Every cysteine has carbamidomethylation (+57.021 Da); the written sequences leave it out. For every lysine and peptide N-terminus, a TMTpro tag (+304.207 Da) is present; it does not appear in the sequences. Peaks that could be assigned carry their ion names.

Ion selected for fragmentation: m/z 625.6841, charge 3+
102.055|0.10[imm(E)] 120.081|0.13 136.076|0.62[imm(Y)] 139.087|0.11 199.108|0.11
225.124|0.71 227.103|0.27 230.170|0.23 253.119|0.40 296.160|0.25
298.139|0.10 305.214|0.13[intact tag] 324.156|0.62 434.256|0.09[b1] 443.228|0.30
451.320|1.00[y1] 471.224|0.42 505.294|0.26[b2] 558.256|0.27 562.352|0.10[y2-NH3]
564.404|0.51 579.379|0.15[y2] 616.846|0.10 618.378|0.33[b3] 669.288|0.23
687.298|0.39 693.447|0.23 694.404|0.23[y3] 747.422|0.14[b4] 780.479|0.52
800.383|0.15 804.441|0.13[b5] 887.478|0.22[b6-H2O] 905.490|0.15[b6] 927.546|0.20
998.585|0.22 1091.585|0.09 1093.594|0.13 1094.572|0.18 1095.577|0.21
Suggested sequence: EAIEGTYIDQK
Conf.: confident
Modifications: only the fixed ones; Formula: C71[13C]14H137N15[15N]4O27; Precursor mass error: +1.2 ppm; Backbone bonds with an ion: 9 of 10; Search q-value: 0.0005; Protein's organism: Arabidopsis thaliana; Precursor neutral mass: 1874.030 Da; Residues whose order the peaks leave open: Y7-I8

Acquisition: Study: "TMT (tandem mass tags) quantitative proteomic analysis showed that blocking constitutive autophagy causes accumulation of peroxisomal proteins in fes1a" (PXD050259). This sample is of Arabidopsis thaliana origin. Conditions of this sample: material: seedlings; medium: MS solid medium. Digestion of the proteins employed trypsin. MS2 spectra: HCD, acquired on Q Exactive HF.